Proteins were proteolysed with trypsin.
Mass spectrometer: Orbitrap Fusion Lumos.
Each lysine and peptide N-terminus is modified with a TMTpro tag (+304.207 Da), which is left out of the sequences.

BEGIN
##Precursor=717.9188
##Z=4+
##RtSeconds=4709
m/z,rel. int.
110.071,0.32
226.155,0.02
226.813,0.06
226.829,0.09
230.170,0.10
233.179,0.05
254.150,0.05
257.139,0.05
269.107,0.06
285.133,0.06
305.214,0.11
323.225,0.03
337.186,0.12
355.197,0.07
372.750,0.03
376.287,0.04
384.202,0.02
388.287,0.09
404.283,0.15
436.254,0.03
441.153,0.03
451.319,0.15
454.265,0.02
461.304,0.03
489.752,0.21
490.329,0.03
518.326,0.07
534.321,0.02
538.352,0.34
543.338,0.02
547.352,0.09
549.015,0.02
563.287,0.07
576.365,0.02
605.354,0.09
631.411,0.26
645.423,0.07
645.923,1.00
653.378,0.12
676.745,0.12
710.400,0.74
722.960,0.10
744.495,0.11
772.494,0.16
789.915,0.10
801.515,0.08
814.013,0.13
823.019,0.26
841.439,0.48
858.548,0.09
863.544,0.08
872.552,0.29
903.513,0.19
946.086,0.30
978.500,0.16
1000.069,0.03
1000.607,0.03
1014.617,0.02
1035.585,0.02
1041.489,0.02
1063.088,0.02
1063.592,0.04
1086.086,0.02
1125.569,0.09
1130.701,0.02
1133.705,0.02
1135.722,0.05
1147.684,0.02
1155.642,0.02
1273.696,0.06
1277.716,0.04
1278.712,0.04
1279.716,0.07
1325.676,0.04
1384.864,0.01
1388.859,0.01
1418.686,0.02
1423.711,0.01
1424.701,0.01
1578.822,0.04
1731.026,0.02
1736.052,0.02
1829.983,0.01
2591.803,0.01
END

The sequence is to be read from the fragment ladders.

The precursor, m/z 717.9188 with charge state 4+, has neutral mass 2867.646 Da.

Series: y; read from: C-terminus; start: water plus a proton (19.018):
y1 451.319: +432.301 = K(+304.21)
y2 538.352: +87.033 = S
y3 653.378: +115.026 = D
y4 710.400: +57.022 = G
y5 841.439: +131.039 = M
y6 978.500: +137.061 = H
y7 1125.569: +147.069 = F
y9 1325.676: +200.107 = a mass that would fit L/I + S, or T + V
y ion 1578.822: +253.146 = a mass that would fit P + R
MH+ - last y ion: 1289.83 = a gap of unknown composition

Series: b; read from: N-terminus; start: a proton (1.007):
b1 404.283: +403.276 = V with the terminal +304.21
b2 461.304: +57.021 = G
b3 518.326: +57.022 = G
b4 631.411: +113.085 = L/I
b5 744.495: +113.084 = L/I
b6 801.515: +57.020 = G

Between the cleavages of b 801.515 and y 1578.822, by the precursor mass: 489.32 = a mass that would fit G + K(+304.21)

What the steps support is VGGLLG[489.32][253.146][200.107]FHMGDSK; they leave the rest open. L is written for L/I.

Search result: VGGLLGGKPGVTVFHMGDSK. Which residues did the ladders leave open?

489.32 = GK[TMTpro] (calculated 489.324)
253.146 = PGV (calculated 253.143)
200.107 = TV (calculated 200.116)
Its calculated mass is 2867.651 Da, and the precursor gives 2867.646.

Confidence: 99%
Fragment annotation: y1+ +K = 451.319, y2+ +S = 538.352, y3+ +D = 653.378, y4+ +G = 710.400, y5+ +M = 841.439, y6+ +H = 978.500, y6++ = 489.752, y7+ +F = 1125.569, y7++ = 563.287, y9+ +TV = 1325.676, y12+ +PGV = 1578.822, y12++ = 789.915, y15++ +GGK = 1063.088, b1+ +V = 404.283, b2+ +G = 461.304, b3+ +G = 518.326, b4+ +L = 631.411, b5+ +L = 744.495, b6+ +G = 801.515, b8++ +GK = 645.923, b10++ +PG = 722.960, b11++ +V = 772.494, b12++ +T = 823.019, b13++ +V = 872.552, b14++ +F = 946.086, b15++ +H = 1014.617, b15+++ = 676.745, b12-H2O++ = 814.013, b13-H2O++ = 863.544, a1+ = 376.287, a3+ = 490.329, int PGV = 254.150, int FH-CO = 257.139, int HM = 269.107, int FH = 285.133, int PGVT = 355.197, int VFH = 384.202, int HMGD = 441.153, int PGVTV = 454.265, int GGK = 547.352, imm H = 110.071, whole tag = 305.214, y15++ iso1 = 1063.592